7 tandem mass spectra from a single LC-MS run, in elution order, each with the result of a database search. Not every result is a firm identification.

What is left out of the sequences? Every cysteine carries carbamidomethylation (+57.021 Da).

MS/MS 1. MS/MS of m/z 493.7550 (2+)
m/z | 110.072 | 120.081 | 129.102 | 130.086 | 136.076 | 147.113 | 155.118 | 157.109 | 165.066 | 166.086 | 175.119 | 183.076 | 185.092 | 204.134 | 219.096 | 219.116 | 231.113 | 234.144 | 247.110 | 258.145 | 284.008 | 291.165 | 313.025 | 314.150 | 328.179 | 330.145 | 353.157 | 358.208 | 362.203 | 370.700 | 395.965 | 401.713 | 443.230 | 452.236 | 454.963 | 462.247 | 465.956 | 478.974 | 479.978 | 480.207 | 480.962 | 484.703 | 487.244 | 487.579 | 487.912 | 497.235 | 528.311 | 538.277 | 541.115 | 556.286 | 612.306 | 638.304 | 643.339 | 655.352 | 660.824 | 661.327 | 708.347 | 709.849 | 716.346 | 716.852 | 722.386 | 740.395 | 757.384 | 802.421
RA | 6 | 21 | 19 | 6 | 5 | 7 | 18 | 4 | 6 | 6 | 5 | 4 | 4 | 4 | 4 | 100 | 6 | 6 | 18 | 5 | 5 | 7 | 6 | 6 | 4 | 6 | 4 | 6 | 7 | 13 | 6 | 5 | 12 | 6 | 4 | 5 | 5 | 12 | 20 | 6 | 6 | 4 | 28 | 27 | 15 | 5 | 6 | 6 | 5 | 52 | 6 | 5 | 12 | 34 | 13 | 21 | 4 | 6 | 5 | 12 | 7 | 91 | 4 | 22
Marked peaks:
mz,ion
147.113,y1 +K
358.208,y3 +NP
528.311,y5 +GI
643.339,y6 +D
740.395,y7 +P
370.700,y7(2+)
247.110,b2 +M(ox)V
129.102,y1-H2O
130.086,y1-NH3
722.386,y7-H2O
219.116,a2
497.235,int PDGIN
Match: M(ox)VPDGINPK
Probability: 98%

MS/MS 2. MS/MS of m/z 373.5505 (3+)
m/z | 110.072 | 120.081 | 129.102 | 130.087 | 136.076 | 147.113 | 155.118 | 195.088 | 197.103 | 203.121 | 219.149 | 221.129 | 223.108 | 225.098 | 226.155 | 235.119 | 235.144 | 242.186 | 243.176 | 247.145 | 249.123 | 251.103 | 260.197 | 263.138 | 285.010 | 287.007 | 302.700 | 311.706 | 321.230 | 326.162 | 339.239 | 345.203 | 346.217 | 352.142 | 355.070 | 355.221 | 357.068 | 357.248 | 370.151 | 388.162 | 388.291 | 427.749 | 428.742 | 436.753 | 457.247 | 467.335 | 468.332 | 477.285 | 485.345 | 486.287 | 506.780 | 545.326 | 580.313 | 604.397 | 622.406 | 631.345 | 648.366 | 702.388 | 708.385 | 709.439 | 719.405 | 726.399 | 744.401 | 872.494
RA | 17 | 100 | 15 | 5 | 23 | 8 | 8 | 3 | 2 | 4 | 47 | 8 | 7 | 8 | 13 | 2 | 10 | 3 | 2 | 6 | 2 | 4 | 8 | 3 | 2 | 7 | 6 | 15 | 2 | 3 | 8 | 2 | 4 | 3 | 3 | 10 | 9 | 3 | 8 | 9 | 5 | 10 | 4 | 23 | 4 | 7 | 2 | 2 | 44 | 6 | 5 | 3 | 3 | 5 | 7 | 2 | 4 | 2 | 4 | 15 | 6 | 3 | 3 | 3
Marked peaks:
mz,ion
147.113,y1 +K
260.197,y2 +L
388.291,y3 +K
485.345,y4 +P
243.176,y4(2+)
622.406,y5 +H
311.706,y5(2+)
709.439,y6 +S
355.221,y6(2+)
872.494,y7 +Y
436.753,y7(2+)
486.287,y8(2+) +V
247.145,b2 +FV
129.102,y1-H2O
130.087,y1-NH3
242.186,y2-H2O
467.335,y4-H2O
346.217,y6-H2O(2+)
427.749,y7-H2O(2+)
477.285,y8-H2O(2+)
219.149,a2
197.103,int SH-CO
223.108,int YS-CO
225.098,int SH
226.155,int PK
235.119,int HP
235.144,int VY-CO
251.103,int YS
263.138,int VY
339.239,int PKL
370.151,int YSH-H2O
388.162,int YSH
110.072,H immonium
120.081,F immonium
136.076,Y immonium
Match: FVYSHPKLK
Probability: 99%

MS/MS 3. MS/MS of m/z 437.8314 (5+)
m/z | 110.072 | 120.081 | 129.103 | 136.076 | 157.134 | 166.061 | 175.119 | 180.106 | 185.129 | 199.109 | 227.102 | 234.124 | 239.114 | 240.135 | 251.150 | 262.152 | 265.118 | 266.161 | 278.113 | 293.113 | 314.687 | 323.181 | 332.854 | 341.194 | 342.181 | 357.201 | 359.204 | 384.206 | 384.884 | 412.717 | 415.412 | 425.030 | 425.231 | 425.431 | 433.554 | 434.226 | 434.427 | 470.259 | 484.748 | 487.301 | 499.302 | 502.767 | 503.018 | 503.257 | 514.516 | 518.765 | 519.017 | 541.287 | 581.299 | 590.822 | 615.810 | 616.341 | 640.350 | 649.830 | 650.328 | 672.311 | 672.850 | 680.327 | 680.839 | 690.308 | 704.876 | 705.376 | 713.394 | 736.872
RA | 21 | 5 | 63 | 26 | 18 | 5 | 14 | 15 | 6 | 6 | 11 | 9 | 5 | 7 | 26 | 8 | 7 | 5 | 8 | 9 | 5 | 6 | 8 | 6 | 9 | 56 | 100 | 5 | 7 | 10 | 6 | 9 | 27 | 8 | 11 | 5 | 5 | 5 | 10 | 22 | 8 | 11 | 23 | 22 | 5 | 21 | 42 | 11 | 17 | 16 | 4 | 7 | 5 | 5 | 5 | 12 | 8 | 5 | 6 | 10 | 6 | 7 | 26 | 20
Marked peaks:
mz,ion
175.119,y1 +R
262.152,y2 +S
359.204,y3 +P
180.106,y3(2+)
487.301,y4 +K
616.341,y5 +E
713.394,y6 +P
357.201,y6(2+)
503.257,y8(2+) +YE
581.299,y10(2+) +GV
649.830,y11(2+) +H
433.554,y11(3+)
251.150,b2 +LH
342.181,b8(3+)
541.287,b9(2+) +G
590.822,b10(2+) +V
736.872,b12(2+) +YE
341.194,y3-H2O
412.717,y7-H2O(2+)
425.030,precursor-CH4SO(5+)
434.226,precursor-H2O(5+)
434.427,precursor-NH3(5+)
199.109,int EP-CO
227.102,int EP
239.114,int TH
265.118,int YE-CO
266.161,int HK
293.113,int YE
110.072,H immonium
120.081,F immonium
136.076,Y immonium
650.328,y11(2+) isotope
Match: LHKM(ox)FITHGVYEPEKPSR
Probability: 99%

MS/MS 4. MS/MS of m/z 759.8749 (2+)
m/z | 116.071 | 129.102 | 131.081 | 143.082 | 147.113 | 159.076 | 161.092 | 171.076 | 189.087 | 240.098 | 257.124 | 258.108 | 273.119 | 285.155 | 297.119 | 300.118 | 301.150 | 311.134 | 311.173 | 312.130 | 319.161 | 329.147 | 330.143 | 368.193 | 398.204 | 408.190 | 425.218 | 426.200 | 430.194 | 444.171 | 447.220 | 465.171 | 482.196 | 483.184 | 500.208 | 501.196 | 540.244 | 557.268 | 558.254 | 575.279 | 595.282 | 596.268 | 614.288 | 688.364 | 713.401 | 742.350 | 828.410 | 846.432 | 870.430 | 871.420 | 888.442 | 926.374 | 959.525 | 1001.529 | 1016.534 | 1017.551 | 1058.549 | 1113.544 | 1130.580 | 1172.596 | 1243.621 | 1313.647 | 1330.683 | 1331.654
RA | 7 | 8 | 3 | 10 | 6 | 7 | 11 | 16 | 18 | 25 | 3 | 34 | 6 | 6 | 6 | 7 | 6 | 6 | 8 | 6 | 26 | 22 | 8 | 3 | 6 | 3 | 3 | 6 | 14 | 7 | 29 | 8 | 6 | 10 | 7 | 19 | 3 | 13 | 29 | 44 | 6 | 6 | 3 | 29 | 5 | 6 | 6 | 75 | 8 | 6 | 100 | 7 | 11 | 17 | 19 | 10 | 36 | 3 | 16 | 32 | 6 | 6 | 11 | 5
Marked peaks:
mz,ion
147.113,y1 +K
319.161,y3 +GD
447.220,y4 +Q
575.279,y5 +Q
688.364,y6 +I
846.432,y8 +SA
959.525,y9 +I
1016.534,y10 +G
1130.580,y11 +N
129.102,y1-H2O
301.150,y3-H2O
430.194,y4-NH3
557.268,y5-H2O
558.254,y5-NH3
1113.544,y11-NH3
300.118,b3-H2O
273.119,int SAN
285.155,int NGI
330.143,int SANG
Match: (ac)-STSANGISAIQQGDK
Probability: 99%

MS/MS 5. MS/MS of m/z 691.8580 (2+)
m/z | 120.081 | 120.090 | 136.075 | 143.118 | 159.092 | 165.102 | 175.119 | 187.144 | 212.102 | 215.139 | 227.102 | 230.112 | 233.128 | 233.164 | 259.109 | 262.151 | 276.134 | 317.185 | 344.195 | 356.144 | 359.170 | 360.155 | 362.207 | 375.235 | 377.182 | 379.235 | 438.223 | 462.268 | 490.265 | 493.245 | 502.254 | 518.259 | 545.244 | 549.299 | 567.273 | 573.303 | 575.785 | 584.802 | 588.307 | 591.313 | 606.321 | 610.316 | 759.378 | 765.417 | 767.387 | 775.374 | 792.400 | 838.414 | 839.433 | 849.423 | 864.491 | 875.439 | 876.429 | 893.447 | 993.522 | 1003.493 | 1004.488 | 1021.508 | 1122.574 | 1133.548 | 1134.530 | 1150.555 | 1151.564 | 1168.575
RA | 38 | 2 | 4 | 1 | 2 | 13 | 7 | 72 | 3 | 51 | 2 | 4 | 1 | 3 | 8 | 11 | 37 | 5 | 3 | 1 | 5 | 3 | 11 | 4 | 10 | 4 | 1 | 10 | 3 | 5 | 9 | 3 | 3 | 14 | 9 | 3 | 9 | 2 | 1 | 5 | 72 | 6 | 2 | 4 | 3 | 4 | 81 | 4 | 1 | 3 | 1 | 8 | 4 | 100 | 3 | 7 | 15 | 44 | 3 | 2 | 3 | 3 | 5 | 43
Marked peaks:
mz,ion
175.119,y1 +R
262.151,y2 +S
375.235,y3 +I
462.268,y4 +S
549.299,y5 +S
606.321,y6 +G
792.400,y7 +W
893.447,y8 +T
1021.508,y9 +Q
1168.575,y10 +F
215.139,b2 +TL
362.207,b3 +F
490.265,b4 +Q
591.313,b5 +T
588.307,y6-H2O
775.374,y7-NH3
875.439,y8-H2O
876.429,y8-NH3
438.223,y8-H2O(2+)
1003.493,y9-H2O
1004.488,y9-NH3
502.254,y9-H2O(2+)
1150.555,y10-H2O
575.785,y10-H2O(2+)
344.195,b3-H2O
573.303,b5-H2O
759.378,b6-H2O
187.144,a2
212.102,int QT-H2O
230.112,int QT
276.134,int FQ
359.170,int FQT-H2O
377.182,int FQT
120.081,F immonium
159.092,W immonium
Match: TLFQTWGSSISR
Probability: 99%

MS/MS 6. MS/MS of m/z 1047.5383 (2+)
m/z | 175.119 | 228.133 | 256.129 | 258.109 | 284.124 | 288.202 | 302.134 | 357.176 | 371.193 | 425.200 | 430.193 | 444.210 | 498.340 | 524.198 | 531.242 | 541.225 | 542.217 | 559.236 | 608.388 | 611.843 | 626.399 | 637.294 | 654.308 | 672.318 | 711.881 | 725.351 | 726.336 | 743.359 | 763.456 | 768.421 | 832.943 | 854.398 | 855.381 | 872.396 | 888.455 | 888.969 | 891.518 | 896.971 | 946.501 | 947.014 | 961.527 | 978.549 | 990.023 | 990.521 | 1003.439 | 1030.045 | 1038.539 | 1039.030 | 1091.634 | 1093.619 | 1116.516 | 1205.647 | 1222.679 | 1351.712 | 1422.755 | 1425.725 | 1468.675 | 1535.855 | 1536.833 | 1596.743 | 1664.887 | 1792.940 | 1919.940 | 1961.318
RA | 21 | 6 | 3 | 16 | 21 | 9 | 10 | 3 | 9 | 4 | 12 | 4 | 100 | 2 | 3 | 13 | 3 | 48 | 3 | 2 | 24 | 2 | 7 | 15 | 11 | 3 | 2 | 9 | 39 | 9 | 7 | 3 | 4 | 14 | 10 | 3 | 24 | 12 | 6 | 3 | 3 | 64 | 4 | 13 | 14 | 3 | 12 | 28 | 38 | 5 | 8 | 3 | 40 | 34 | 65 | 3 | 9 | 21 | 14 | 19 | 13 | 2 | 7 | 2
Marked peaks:
mz,ion
175.119,y1 +R
288.202,y2 +I
498.340,y4 +PI
626.399,y5 +Q
763.456,y6 +H
891.518,y7 +Q
978.549,y8 +S
1091.634,y9 +L
1222.679,y10 +M
611.843,y10(2+)
1351.712,y11 +E
1422.755,y12 +A
711.881,y12(2+)
1535.855,y13 +I
768.421,y13(2+)
1664.887,y14 +E
832.943,y14(2+)
1792.940,y15 +Q
896.971,y15(2+)
946.501,y16(2+) +V
990.023,y17(2+) +S
302.134,b3 +DSV
430.193,b4 +Q
559.236,b5 +E
672.318,b6 +I
743.359,b7 +A
872.396,b8 +E
1003.439,b9 +M
1116.516,b10 +L
1468.675,b13 +SQH
1596.743,b14 +Q
1919.940,b17 +PII
961.527,y8-NH3
1205.647,y10-NH3
888.455,y15-NH3(2+)
284.124,b3-H2O
541.225,b5-H2O
542.217,b5-NH3
654.308,b6-H2O
725.351,b7-H2O
726.336,b7-NH3
854.398,b8-H2O
855.381,b8-NH3
531.242,a5
1038.539,precursor-H2O(2+)
1039.030,precursor-NH3(2+)
228.133,int VQ
258.109,int QE
357.176,int VQE
371.193,int QEI
444.210,int SVQE
Match: DSVQEIAEMLSQHQPIIR
Probability: 99%

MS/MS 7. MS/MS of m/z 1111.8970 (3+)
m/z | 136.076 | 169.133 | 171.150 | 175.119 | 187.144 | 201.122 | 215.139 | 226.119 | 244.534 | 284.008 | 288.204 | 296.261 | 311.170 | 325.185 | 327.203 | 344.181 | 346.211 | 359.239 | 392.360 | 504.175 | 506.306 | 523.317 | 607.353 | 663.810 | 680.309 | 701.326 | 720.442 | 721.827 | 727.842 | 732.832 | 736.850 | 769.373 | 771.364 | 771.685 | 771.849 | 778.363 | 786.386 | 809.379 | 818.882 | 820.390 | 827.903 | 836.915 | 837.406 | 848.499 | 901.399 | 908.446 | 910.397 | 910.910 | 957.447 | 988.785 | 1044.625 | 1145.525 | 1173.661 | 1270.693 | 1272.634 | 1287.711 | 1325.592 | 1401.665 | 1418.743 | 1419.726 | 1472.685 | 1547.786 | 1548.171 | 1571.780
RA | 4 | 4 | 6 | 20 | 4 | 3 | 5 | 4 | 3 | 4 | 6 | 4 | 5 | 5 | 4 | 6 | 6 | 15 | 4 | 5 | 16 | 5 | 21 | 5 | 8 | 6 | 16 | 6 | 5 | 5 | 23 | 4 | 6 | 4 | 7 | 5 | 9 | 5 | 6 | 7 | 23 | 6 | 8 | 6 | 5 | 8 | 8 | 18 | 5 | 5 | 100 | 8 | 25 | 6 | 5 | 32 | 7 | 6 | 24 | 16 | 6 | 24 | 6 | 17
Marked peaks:
mz,ion
175.119,y1 +R
288.204,y2 +L
359.239,y3 +A
506.306,y4 +F
607.353,y5 +T
720.442,y6 +L
848.499,y7 +Q
1044.625,y9 +PV
1173.661,y10 +E
1287.711,y11 +N
1418.743,y12 +M
1547.786,y13 +E
837.406,b15(2+)
1145.525,b20(2+)
1270.693,y11-NH3
1272.634,y22-H2O(2+)
778.363,b14-NH3(2+)
1571.780,b28-NH3(2+)
215.139,a2
201.122,int VT
325.185,int PVQ
344.181,int TIE
504.175,int EMNE
Match: (ac)-LSQTSNVDKEEEAVTIEMNEPVQLTFALR
Probability: 60%
Other contenders: LSQTSNVDK(ac)EEEAVTIEMNEPVQLTFALR (confidence 30%)
Same sequence; the site is what is uncertain.

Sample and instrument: Sample: Homo sapiens. For digestion, trypsin was used. Fragmentation used: HCD.